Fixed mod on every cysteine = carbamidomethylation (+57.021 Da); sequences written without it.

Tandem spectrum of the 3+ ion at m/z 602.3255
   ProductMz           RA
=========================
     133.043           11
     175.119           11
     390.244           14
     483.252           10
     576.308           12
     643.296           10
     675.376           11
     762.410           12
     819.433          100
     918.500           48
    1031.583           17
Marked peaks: y8 = 819.433; y9 = 918.500; y10 = 1031.583; y3 = 390.244; y5 = 576.308; y7 = 762.410; y6 = 675.376; a1 = 133.043; y1 = 175.119
Shortlist: {"CSAASLAILVGSVADSKR": "fairly confident"}
Explained intensity: 92%
Bonds covered: 8 of 17
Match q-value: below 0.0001
Order not fixed by the main ion series: C1-I8, A14-D15, S16-K17

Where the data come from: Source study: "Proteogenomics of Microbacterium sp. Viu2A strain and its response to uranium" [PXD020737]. The sample derives from Microbacterium sp. The sample: strain: Viu2A. The protein sample was treated with trypsin for digestion. MS instrument: Q Exactive HF.